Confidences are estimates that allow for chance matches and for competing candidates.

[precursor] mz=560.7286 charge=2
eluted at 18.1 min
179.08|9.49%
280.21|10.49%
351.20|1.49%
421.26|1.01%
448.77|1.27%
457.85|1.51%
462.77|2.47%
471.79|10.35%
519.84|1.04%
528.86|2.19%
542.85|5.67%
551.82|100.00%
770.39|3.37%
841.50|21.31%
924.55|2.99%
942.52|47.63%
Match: [TMT6plex]-YDDM[Oxidation]ATC[Carbamidomethyl] (0.98)
Mods: a TMT 6/10/11-plex tag on the N-terminus, oxidation on M4 and carbamidomethylation on C7
Molecular formula: C42[13C]4H70N9[15N]O18S2
Precursor mass error: +1.0 ppm
Backbone bonds with an ion: 3 of 6
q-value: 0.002
Source protein: 14-3-3 protein theta (YWHAQ, P27348)
Neutral mass: 1119.443 Da
Residues whose order the peaks leave open: Y1-M4
Peak annotations:
mz,ion
179.08,y1
280.21,y2
351.20,y3
551.82,parent-H2O 2+
770.39,b4
841.50,b5
924.55,b6-H2O
942.52,b6

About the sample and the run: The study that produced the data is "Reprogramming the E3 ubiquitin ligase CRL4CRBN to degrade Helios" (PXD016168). Organism(s): Homo sapiens. Recorded for this sample: run type: fraction series; strain: Jurkat; material: cells; health: T-cell acute lymphoblastic leukemia cell line; time: 4 hours; tmt channels: vehicle (DMSO) x3, ALV1 1 µM, ALV2 1 µM; fraction: 11. The proteins were cleaved with trypsin. The peptide ions were fragmented by CID; the mass spectrometer was Orbitrap Fusion Lumos. MS2 resolution: low (0.5 m/z tolerance).